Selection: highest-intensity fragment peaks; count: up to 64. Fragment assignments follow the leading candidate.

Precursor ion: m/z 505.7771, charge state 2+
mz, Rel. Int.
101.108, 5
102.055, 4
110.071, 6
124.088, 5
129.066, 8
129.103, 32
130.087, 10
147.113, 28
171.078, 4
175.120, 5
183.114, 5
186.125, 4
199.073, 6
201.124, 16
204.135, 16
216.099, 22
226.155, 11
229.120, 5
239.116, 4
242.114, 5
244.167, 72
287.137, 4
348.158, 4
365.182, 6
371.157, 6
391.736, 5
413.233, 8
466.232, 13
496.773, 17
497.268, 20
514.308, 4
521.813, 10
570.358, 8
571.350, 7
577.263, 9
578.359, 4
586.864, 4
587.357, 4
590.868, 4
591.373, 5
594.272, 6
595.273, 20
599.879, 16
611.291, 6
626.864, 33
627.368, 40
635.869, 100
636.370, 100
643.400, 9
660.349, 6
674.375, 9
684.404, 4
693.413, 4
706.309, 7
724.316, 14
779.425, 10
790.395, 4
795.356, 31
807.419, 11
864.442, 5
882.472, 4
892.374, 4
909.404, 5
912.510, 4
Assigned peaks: 147.113 -> y1 +K; 204.135 -> y2 +G; 611.291 -> b4; 807.419 -> b6 +PV; 864.442 -> b7 +G; 129.103 -> y1-H2O; 130.087 -> y1-NH3; 186.125 -> y2-H2O; 594.272 -> b4-NH3; 790.395 -> b6-NH3; 779.425 -> a6; 496.773 -> precursor-H2O²⁺; 497.268 -> precursor-NH3²⁺; 101.108 -> immonium K
Match: QYRYPVGK [90%]
Molecular formula: C47H71N13O12; Precursor error: +5.1 ppm; Neutral mass: 1009.540 Da; Residues the ladder does not order: Q1-Y4, P5-V6

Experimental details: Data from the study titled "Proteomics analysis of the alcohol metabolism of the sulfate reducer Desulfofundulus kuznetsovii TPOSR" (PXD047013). The biological material was derived from Desulfofundulus sp. TPOSR. The study asks which enzymes a newly isolated thermophilic sulfate reducer uses to oxidise methanol, since its methyl transferase operon is incomplete. Cells were grown with sulfate and methanol, ethanol or lactate as electron donor, in medium with or without cobalt and vitamin B12, and whole-cell proteomes were compared by label-free quantification. The sample: strain: TPOSR (DSM 110707); genome: GCF_011393055.1; material: cells; treatment: lactate (20 mM) as electron donor; time: mid-exponential phase. The proteins underwent trypsin digestion. Spectra from Orbitrap Exploris 480, fragmentation method HCD.